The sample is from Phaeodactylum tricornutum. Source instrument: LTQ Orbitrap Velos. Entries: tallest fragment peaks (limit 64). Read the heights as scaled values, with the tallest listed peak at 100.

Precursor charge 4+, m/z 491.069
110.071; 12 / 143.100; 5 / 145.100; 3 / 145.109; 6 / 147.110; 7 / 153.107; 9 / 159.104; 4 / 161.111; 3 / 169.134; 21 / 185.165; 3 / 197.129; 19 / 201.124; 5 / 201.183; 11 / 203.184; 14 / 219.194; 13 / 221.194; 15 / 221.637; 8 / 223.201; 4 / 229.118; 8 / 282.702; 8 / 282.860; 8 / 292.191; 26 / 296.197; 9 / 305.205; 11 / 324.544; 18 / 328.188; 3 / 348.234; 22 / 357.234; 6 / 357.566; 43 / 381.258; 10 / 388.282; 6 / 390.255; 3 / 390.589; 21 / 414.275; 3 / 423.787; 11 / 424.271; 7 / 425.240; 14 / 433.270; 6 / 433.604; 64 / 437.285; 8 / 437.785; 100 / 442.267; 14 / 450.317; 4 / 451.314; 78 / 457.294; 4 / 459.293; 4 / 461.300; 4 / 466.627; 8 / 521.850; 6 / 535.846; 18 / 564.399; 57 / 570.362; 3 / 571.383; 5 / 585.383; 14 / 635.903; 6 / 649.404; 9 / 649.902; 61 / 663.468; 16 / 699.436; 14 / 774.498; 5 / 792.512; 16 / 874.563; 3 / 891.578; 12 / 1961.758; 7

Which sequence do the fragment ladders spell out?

The precursor ion at m/z 491.069 carries charge 4+, so its neutral mass is 1960.247 Da.

Starting from water plus a proton (19.018), the y series reads from the C-terminus:
y1 451.314: +432.296 = K(+304.21)
y2 564.399: +113.085 = L/I
y3 663.468: +99.069 = V
y4 792.512: +129.044 = E
y5 891.578: +99.066 = V
From the last y ion to the intact peptide (MH+): 1069.68 = residues not identified by this step

b series (read from the N-terminus; start 1.007, a proton):
b1 442.267: +441.260 = H with the terminal +304.21
b2 874.563: +432.296 = K(+304.21)

Joining the ladders at b 874.563 and y 891.578: 196.12 = a gap consistent with P + V

Combined: (itraq8)-HK(itraq8)(196.12 Da)VEVLK(itraq8). These steps give only the mass of each gap. Mass does not tell L from I, so L stands for either.

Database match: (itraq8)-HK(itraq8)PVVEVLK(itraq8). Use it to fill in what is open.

- PV: calculated 196.121, observed 196.12
Whole peptide: calculated 1960.260 Da, measured 1960.247.

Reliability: 0.99
Peak assignments: 110.071 immonium H | 169.134 internal PV-CO | 197.129 internal PV | 201.124 internal VE-CO | 221.637 b1++ | 229.118 internal VE | 282.702 y2++ | 292.191 b2+++ | 296.197 internal PVV | 324.544 b3+++ | 328.188 internal VVE | 357.566 b4+++ | 390.589 b5+++ | 414.275 a1 | 425.240 internal PVVE | 433.604 b6+++ | 437.285 y5-H2O++ | 437.785 b2++ | 442.267 b1 | 451.314 y1 | 466.627 b7+++ | 535.846 b4++ | 564.399 y2 | 585.383 b5++ | 649.902 b6++ | 663.468 y3 | 699.436 b7++ | 774.498 y4-H2O | 792.512 y4 | 874.563 b2 | 891.578 y5